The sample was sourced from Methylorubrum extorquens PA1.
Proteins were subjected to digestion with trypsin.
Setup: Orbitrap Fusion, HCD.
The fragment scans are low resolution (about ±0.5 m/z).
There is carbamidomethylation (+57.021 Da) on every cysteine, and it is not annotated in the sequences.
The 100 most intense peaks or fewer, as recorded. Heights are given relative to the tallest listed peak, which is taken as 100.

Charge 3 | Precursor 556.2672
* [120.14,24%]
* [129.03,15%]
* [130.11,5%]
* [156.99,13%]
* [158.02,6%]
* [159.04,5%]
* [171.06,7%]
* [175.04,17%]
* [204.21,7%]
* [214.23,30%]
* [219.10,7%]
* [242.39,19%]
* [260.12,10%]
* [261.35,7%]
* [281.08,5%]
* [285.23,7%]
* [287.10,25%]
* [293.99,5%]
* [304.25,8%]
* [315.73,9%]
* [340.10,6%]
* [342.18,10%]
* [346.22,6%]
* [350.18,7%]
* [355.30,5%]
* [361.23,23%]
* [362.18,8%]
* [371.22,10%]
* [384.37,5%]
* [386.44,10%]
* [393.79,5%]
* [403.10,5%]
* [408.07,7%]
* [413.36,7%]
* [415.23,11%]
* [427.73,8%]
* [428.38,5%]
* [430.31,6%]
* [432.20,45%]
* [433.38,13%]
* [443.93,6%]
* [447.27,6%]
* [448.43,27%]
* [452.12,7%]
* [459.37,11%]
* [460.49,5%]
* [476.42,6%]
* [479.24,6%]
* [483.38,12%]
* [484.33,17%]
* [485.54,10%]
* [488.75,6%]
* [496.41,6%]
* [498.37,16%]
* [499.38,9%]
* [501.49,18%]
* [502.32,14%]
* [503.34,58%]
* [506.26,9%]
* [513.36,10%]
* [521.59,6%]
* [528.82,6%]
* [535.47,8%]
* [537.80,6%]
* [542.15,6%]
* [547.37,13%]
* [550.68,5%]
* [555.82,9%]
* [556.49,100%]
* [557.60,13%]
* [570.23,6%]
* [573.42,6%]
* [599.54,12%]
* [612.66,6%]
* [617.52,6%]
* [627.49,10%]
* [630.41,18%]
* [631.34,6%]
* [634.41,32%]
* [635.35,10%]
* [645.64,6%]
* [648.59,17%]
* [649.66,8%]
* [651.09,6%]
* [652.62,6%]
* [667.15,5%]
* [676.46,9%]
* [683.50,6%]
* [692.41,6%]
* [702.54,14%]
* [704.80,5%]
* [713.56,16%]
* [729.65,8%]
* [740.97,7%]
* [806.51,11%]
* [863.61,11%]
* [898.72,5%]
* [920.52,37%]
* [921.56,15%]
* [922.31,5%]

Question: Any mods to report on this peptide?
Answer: No, nothing to report.

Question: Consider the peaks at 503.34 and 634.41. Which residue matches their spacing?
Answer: Measured gap 131.07 versus residue mass 131.04: a match to methionine (M).

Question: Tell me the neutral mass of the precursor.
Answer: Computed: 1665.780 Da. Method: (m/z − 1.00728) × 3.

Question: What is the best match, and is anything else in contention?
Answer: QSTAIFVGGGDMAAGER
Estimated confidence: near certain

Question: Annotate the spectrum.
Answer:
imm(F) 120.14
y2+ 304.25
y3+ 361.23
b8++ 403.10
y4+ or y9++ 432.20
b5-H2O+ 483.38
b5+ 501.49
y5+ 503.34
b6-H2O+ 630.41
b6-H2O+ iso1 631.34
y6+ 634.41
y6+ iso1 635.35
b6+ 648.59
b6+ iso1 649.66
y8+ 806.51
y10+ 920.52
y10+ iso1 921.56

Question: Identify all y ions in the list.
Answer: y2, y3, y5, y6, y8 and y10.

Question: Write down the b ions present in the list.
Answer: b5, b6 and b8.

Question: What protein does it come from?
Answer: Methylenetetrahydrofolate dehydrogenase (mtdA, A0A1P8QVR4), residues 59 to 75 (not unique: other genes encoding it, 1).

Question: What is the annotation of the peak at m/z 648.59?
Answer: m/z 648.59 is due to b6+, that is, the first 6 residues (QSTAIF), charge 1+.